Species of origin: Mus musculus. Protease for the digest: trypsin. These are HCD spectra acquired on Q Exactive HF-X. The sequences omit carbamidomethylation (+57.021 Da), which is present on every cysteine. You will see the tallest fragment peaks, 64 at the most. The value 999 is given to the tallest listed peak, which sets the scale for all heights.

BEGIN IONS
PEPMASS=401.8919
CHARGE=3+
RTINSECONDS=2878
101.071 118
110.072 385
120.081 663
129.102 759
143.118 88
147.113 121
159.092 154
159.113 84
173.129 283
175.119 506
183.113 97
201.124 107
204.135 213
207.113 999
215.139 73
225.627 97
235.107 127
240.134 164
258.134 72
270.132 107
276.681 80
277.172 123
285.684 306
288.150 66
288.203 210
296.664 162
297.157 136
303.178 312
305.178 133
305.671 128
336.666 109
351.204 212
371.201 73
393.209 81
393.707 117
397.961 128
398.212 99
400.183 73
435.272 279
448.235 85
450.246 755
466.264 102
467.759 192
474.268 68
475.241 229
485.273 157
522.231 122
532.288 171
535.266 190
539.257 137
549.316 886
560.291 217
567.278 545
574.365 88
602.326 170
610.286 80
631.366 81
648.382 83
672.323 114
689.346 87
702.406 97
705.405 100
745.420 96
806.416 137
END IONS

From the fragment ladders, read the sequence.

The precursor, m/z 401.8919 with charge state 3+, has neutral mass 1202.654 Da.

The y series goes from the C-terminus, and its starting value is water plus a proton (19.018):
y1 175.119: +156.101 = R
y2 288.203: +113.084 = L/I
y3 435.272: +147.069 = F
y4 549.316: +114.044 = N
y5 648.382: +99.066 = V
y6 705.405: +57.023 = G
The last y ion falls 498.26 short of MH+, which corresponds to a gap of unknown composition

What the steps support is [498.26 Da]GVNFLR; they leave the rest open. L stands for leucine or isoleucine, which have the same mass.

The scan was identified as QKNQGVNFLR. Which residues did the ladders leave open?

QKNQ accounts for the 498.26 gap (calc. 498.255).
Peptide mass: 1202.652 Da (calculated).

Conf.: 0.99
Labelled peaks: 101.071 = a1; 120.081 = b2-H2O^2; 175.119 = y1; 240.134 = b2-NH3; 270.132 = b5-NH3^2; 288.203 = y2; 371.201 = b3; 435.272 = y3; 532.288 = y4-NH3; 539.257 = b5-NH3; 549.316 = y4; 648.382 = y5; 705.405 = y6